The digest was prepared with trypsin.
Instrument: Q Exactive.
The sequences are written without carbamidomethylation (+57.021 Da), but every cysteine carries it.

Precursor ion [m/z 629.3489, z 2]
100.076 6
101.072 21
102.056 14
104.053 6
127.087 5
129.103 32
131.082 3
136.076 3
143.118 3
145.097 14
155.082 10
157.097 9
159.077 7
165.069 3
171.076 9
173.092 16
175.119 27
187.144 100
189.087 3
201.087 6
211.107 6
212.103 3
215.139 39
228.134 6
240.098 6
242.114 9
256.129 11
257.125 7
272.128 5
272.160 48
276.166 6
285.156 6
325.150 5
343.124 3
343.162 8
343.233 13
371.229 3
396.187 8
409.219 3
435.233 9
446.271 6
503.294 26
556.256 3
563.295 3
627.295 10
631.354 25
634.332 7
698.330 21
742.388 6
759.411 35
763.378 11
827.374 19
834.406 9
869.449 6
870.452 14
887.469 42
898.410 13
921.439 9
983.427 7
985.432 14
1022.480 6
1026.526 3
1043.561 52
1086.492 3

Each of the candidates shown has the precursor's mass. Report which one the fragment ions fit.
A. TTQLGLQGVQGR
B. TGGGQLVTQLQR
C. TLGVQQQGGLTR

Option: C; peptide: TLGVQQQGGLTR.

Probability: 99%
Assignments: 175.119 is y1, 276.166 is y2, 446.271 is y4, 503.294 is y5, 631.354 is y6, 759.411 is y7, 887.469 is y8, 1043.561 is y10, 215.139 is b2, 272.160 is b3, 371.229 is b4, 869.449 is b9, 742.388 is y7-NH3, 870.452 is y8-NH3, 435.233 is y8-H2O++, 1026.526 is y10-NH3, 187.144 is a2, 343.233 is a4, 129.103 is GV-CO internal, 157.097 is GV internal, 228.134 is VQ internal, 257.125 is QQ internal, 285.156 is GVQ internal, 101.072 is imm Q